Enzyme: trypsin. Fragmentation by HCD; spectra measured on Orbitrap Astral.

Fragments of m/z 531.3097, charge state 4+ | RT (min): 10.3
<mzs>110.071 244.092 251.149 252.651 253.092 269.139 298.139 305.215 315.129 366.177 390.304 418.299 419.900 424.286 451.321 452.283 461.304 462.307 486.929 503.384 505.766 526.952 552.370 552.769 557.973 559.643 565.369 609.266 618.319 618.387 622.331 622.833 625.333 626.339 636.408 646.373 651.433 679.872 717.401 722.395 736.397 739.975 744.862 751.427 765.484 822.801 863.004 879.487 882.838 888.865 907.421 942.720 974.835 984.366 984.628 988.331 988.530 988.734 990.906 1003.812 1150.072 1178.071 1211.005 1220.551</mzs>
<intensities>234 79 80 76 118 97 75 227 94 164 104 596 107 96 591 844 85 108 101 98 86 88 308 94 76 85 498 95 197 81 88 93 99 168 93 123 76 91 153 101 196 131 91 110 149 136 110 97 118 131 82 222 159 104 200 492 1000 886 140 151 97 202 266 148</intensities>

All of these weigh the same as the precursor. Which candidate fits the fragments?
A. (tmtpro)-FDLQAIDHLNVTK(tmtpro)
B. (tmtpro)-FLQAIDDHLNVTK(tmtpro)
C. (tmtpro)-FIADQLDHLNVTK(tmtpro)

Answer: C

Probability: 0.99
Annotated peaks: 451.321 -> y1, 552.370 -> y2, 651.433 -> y3, 765.484 -> y4, 452.283 -> b1, 565.369 -> b2, 636.408 -> b3, 751.427 -> b4, 879.487 -> b5, 622.833 -> b8++, 736.397 -> b10++, 618.387 -> b3-H2O, 424.286 -> a1, 315.129 -> internal-ADQ, 366.177 -> internal-LDH, 110.071 -> immonium H, 305.215 -> whole tag